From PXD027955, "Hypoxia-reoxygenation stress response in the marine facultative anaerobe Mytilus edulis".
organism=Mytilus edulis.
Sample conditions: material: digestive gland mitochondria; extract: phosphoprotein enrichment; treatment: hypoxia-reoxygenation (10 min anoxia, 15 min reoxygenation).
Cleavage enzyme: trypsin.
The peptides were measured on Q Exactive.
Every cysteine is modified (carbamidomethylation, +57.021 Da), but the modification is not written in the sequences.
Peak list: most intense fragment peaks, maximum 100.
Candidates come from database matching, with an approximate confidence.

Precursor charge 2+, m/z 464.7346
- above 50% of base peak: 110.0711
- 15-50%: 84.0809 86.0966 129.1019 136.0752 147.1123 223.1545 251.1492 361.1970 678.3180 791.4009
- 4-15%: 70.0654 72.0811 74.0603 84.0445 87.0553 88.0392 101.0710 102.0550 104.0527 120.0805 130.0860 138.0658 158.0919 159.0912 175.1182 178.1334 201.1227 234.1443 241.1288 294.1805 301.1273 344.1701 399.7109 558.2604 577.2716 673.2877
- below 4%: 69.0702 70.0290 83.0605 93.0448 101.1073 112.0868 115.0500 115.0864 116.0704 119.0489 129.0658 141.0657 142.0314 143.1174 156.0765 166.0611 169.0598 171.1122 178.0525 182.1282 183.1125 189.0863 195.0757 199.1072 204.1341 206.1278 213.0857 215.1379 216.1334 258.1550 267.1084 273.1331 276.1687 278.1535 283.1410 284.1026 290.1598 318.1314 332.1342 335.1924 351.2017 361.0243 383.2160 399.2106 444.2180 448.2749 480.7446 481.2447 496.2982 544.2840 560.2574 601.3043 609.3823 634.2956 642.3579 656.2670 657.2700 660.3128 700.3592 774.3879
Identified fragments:
- y1 +R, 175.1182
- y2 +W, 361.1970
- y4 +SE, 577.2716
- y5 +T, 678.3180
- y6 +L, 791.4009
- b2 +HL, 251.1492
- y1-NH3, 158.0919
- y2-NH3, 344.1701
- y5-H2O, 660.3128
- a2, 223.1545
- int TS, 189.0863
- int LT, 215.1379
- imm. T, 74.0603
- imm. E-H2O, 84.0445
- imm. L/I, 86.0966
- imm. E, 102.0550
- imm. H, 110.0711
- imm. R-NH3, 112.0868
- imm. W, 159.0912
Rank 1: HLTSEWR 99%
Mods: none; Chemical formula: C41H61N13O12; Mass error: -1.7 ppm; Bonds covered: 5 of 6; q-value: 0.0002; Precursor neutral mass: 927.455 Da